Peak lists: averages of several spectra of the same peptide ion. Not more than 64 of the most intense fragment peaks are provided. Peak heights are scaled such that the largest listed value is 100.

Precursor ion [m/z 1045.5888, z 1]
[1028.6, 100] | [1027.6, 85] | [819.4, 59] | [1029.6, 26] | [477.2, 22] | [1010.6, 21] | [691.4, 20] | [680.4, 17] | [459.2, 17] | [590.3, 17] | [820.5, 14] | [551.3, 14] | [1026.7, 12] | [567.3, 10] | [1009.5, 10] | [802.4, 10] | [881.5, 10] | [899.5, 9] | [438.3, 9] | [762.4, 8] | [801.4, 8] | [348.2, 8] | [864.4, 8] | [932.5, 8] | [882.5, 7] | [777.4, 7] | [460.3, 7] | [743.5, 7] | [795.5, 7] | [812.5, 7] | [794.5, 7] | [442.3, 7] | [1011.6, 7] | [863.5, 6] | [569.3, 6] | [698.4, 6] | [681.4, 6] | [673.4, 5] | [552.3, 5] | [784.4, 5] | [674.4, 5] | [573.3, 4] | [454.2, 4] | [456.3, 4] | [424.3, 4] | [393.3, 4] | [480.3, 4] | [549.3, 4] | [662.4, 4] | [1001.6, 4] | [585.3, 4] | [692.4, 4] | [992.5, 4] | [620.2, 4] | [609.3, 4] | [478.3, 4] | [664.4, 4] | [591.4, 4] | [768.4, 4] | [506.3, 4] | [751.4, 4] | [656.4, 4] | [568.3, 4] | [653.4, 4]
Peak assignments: y_3+ (348.2) | y_4+ (477.2) | y_5+ (590.3) | y_6+ (691.4) | y_7+ (762.4) | y_8+ (819.4) | b_9+ (899.5) | y_4-H2O+ (459.2) | y_8-H2O+ (801.4) | y_8-NH3+ (802.4) | b_5-H2O+ (438.3) | b_6-H2O+ (551.3) | b_7-H2O+ (680.4) | b_9-H2O+ (881.5) | precursor-H2O+ (1027.6) | precursor-NH3+ (1028.6) | y_4-H2O+ isotope (460.3) | y_4+ isotope (478.3) | b_6-H2O+ isotope (552.3) | y_5+ isotope (591.4) | b_7-H2O+ isotope (681.4) | y_6+ isotope (692.4) | y_8+ isotope (820.5) | b_9-H2O+ isotope (882.5)
Candidate: ILGATIENSK (99%)
Formula: C45H80N12O16 | Monoisotopic mass: 1044.5815 Da | Share of listed intensity explained: 64% | Source protein: Keratin, type I cytoskeletal 19 (Krt19, Q63279) | Taxon: Rattus norvegicus

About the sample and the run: Organism: Rattus norvegicus. The peptide ions were fragmented by CID. Fragments were measured at unit resolution, so match them within 0.5 m/z.